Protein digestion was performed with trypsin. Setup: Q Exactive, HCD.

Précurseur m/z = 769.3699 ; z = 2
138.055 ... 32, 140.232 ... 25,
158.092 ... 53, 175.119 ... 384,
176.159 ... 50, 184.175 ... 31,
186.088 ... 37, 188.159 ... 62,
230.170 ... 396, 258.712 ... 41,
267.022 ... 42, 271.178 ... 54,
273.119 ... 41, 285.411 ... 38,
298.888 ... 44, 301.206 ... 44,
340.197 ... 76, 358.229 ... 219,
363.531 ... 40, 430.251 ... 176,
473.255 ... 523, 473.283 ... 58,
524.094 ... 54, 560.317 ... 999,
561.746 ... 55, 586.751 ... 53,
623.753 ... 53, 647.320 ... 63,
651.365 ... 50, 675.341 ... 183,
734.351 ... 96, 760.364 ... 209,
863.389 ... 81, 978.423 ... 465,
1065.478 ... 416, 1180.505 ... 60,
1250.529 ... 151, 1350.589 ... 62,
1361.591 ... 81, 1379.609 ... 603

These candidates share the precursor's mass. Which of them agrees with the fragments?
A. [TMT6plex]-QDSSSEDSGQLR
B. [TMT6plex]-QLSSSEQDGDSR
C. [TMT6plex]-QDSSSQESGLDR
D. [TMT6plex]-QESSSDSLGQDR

Select A ([TMT6plex]-QDSSSEDSGQLR). Counting the matched b and y ions gives 13 for A, 3 for B, 7 for C and 5 for D.

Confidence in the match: 0.99
Peak annotations:
m/z 560.317: y5
m/z 473.255: b2
m/z 978.423: b7
m/z 1065.478: y10
m/z 230.170: cleaved tag
m/z 175.119: y1
m/z 358.229: b1
m/z 760.364: prec-H2O^2
m/z 675.341: y6
m/z 1250.529: b10
m/z 734.351: b5
m/z 863.389: b6
m/z 647.320: b4
m/z 1180.505: y11
m/z 473.283: y4
m/z 271.178: y2-NH3
m/z 158.092: y1-NH3
m/z 273.119: SGQ internal
m/z 186.088: GQ internal